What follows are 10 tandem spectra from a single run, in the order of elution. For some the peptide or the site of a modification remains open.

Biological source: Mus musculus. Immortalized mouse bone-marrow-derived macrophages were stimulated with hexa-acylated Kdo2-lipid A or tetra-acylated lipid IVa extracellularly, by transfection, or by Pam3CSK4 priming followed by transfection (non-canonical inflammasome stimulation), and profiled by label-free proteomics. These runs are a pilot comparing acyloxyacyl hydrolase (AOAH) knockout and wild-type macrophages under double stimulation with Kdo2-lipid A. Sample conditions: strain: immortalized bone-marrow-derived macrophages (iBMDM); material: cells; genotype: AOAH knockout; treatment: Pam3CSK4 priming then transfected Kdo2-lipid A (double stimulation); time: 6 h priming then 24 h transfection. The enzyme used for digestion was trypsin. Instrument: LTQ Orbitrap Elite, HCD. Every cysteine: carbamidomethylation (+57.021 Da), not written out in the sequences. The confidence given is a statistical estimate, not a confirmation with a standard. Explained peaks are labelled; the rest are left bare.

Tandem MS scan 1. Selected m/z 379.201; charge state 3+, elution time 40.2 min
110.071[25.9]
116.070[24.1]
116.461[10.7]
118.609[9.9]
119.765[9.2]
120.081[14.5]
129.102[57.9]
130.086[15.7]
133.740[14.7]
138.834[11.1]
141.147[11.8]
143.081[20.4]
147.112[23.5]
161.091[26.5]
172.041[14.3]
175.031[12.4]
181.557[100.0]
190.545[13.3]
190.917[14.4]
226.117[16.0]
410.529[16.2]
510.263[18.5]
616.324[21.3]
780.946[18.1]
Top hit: none found

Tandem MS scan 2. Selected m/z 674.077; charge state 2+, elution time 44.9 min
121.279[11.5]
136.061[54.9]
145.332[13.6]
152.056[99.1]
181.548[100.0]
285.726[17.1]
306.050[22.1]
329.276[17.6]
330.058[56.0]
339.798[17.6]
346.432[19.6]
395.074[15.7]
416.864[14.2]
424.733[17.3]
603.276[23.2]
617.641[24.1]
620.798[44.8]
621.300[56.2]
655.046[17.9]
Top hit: not identified

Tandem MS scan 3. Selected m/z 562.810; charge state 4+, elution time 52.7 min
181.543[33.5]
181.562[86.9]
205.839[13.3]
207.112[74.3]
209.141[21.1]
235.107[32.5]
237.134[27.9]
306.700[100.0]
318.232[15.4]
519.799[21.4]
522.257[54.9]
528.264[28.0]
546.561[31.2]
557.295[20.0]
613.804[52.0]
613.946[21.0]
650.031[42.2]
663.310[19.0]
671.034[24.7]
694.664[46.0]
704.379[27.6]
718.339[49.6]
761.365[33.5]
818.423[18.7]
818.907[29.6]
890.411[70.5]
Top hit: none found

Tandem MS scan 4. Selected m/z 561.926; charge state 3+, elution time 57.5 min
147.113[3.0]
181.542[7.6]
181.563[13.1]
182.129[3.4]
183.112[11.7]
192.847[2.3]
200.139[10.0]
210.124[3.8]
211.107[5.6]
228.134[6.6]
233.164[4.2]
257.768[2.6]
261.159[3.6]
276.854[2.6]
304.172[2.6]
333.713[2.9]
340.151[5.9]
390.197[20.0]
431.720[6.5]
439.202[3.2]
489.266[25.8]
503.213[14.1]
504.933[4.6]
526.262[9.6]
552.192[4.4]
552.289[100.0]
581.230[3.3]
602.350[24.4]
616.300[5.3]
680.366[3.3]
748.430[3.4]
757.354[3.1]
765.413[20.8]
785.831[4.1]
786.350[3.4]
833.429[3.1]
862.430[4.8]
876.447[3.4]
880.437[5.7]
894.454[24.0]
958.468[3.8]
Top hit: no reliable match

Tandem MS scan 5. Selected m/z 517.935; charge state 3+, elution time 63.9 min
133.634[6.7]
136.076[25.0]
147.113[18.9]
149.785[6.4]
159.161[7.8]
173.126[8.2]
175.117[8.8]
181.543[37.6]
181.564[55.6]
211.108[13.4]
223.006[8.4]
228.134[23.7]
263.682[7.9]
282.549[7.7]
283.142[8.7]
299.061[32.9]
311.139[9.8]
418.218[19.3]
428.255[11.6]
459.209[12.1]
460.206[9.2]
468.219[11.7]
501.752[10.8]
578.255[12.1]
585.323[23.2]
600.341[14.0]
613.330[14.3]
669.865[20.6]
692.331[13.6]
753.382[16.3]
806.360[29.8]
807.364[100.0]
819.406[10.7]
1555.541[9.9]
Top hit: none found

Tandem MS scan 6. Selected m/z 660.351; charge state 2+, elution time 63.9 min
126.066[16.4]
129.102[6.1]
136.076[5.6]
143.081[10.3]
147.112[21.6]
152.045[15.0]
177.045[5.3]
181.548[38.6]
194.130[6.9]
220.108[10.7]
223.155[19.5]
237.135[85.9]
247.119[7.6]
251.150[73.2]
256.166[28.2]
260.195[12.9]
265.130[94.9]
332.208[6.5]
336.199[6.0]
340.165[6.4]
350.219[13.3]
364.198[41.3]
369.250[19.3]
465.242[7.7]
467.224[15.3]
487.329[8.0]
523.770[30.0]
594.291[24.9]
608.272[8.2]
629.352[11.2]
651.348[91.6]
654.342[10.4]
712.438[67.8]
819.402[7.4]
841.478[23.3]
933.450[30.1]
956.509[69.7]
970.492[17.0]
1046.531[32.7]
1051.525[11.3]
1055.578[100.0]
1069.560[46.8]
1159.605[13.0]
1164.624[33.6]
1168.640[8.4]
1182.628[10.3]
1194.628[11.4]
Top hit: no confident match

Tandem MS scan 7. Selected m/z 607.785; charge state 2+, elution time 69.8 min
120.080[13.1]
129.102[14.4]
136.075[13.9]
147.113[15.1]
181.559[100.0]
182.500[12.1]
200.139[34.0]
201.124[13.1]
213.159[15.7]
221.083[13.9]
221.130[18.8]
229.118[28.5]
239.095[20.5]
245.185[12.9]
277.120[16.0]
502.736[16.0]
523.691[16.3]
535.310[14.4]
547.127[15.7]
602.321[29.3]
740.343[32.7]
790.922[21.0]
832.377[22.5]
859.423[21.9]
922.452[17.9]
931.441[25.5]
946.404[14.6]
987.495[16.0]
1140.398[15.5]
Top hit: unassigned

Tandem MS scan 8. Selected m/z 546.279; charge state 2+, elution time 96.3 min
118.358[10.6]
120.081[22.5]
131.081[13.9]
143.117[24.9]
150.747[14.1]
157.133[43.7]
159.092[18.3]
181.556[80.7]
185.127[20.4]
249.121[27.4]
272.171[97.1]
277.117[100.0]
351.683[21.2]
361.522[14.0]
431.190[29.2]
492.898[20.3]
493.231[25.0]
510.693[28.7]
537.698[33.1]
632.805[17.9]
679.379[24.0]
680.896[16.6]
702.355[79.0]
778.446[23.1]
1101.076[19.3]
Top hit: not identified

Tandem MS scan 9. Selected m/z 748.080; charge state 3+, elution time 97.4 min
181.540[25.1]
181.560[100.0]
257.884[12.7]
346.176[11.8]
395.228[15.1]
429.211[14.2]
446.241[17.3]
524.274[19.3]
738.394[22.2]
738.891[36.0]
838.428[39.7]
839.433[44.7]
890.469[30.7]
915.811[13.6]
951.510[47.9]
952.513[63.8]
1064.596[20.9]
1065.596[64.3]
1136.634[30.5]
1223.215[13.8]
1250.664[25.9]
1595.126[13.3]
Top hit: not identified

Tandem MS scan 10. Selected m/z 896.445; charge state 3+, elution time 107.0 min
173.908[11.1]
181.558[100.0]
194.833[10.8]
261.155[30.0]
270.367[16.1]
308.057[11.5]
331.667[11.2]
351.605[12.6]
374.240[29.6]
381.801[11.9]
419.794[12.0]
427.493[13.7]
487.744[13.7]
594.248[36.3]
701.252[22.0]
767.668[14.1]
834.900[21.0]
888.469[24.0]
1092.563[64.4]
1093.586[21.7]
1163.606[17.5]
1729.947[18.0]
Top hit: unassigned